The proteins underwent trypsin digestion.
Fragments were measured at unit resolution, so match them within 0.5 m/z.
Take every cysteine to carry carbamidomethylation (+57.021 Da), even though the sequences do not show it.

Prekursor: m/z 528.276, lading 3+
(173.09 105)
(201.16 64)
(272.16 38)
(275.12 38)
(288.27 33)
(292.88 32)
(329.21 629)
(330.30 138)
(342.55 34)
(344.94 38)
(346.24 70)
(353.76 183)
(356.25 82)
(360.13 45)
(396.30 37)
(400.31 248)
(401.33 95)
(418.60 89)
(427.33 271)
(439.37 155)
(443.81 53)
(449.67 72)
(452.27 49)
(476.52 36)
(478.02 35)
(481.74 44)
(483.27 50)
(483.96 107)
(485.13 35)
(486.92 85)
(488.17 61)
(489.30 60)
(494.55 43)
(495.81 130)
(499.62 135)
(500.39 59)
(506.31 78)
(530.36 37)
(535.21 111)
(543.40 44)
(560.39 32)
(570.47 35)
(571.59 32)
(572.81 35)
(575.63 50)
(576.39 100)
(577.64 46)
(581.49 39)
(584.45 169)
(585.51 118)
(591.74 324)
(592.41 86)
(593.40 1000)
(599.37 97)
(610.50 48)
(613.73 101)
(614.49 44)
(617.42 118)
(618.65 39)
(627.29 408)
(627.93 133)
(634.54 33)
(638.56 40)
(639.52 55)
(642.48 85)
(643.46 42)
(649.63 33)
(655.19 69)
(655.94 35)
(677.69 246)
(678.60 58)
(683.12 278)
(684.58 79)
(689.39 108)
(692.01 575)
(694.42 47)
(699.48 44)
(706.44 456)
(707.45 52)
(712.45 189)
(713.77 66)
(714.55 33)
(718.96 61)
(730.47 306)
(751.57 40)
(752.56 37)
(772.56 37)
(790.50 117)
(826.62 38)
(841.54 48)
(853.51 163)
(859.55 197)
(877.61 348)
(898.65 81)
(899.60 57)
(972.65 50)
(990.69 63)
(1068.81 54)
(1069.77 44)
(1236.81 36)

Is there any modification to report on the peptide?
No, none.

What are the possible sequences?
SLSSLELFLSCAQK
ID confidence: confident
Also possible: none in contention

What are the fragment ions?
201.16 = b2 | 288.27 = b3 | 346.24 = y3 | 353.76 = y6^2+ | 427.33 = y7^2+ | 439.37 = b8^2+ | 483.96 = y8^2+ | 486.92 = b9-H2O^2+ | 495.81 = b9^2+ | 506.31 = y4 | 576.39 = y5-NH3 | 593.40 = y5 | 599.37 = b6-H2O | 617.42 = b6 | 683.12 = y12-H2O^2+ | 689.39 = y6-NH3 | 692.01 = y12^2+ | 706.44 = y6 | 707.45 = y6 isotope | 712.45 = b7-H2O | 718.96 = b13^2+ | 730.47 = b7 | 853.51 = y7 | 859.55 = b8-H2O | 877.61 = b8 | 972.65 = b9-H2O | 990.69 = b9

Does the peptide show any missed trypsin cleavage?
Missed sites: 0.

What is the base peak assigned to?
m/z 593.40 = y5; the last 5 residues (SCAQK), charge 1+.